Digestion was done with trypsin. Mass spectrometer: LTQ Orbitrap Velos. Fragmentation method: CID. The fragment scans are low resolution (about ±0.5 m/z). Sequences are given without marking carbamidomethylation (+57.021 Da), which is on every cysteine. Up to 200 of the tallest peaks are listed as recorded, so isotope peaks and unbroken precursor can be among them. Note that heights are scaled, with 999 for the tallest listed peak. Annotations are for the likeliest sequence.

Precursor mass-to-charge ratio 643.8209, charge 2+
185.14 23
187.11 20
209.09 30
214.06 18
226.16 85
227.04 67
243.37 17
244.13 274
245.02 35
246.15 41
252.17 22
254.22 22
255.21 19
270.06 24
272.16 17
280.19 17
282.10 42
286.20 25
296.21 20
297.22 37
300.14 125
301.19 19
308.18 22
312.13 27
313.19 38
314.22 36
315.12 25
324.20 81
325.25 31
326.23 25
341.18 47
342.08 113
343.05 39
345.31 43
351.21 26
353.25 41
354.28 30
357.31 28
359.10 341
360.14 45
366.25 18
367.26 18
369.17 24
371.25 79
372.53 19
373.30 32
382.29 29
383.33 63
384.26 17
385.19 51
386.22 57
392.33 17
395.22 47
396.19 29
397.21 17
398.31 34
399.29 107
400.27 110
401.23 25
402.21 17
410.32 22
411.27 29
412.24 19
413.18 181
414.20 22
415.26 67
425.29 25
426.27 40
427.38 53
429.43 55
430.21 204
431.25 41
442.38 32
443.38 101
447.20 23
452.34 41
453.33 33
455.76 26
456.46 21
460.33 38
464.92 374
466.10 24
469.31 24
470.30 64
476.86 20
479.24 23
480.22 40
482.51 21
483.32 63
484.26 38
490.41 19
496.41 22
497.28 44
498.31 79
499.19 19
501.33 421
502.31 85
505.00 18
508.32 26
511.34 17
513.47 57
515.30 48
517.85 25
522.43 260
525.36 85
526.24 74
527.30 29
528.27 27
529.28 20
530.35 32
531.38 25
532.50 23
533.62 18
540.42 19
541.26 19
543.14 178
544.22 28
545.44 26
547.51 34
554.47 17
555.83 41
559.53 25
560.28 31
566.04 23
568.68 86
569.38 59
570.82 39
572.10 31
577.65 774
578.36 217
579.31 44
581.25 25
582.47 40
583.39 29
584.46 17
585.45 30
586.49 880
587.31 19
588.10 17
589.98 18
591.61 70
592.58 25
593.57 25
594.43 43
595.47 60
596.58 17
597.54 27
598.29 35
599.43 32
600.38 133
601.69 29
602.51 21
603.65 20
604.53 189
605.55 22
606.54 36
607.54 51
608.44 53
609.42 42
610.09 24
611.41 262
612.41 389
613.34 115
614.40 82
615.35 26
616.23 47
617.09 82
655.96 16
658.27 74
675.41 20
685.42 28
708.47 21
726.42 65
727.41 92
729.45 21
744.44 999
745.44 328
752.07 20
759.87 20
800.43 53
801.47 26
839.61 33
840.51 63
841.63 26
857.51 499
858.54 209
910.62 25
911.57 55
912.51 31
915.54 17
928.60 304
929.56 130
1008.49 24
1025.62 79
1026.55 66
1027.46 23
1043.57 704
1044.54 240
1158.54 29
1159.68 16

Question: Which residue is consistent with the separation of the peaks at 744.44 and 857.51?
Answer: The match is leucine or isoleucine (L/I): gap 113.07, residue mass 113.08.

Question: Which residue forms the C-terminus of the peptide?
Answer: Lysine, i.e. K.

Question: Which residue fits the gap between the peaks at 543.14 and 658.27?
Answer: The separation is 115.13, consistent with aspartate (D) at residue mass 115.03.

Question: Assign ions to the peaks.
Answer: y2-H2O or b2-H2O = 226.16, b2 or y2 = 244.13, b3-H2O = 341.18, b3-NH3 = 342.08, b3 = 359.10, b3 13C = 360.14, y3-H2O = 382.29, y3 = 400.27, y3 13C = 401.23, b4-NH3 = 413.18, b4-NH3 13C = 414.20, b4 = 430.21, b4 13C = 431.25, y8++ = 464.92, y4-H2O = 483.32, y4 = 501.33, y4 13C = 502.31, y9++ or b9++ = 522.43, b5 = 543.14, b5 13C = 544.22, y10++ = 586.49, y5-H2O = 611.41, y5-NH3 = 612.41, y5-NH3 13C = 613.34, b6 = 658.27, y6-H2O = 726.42, y6-NH3 = 727.41, y6 = 744.44, y6 13C = 745.44, y7-NH3 = 840.51, y7-NH3 13C = 841.63, y7 = 857.51, y7 13C = 858.54, y8 = 928.60, y8 13C = 929.56, y9 = 1043.57, y9 13C = 1044.54

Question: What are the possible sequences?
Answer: DQDALDQTRPK
Match probability: 99%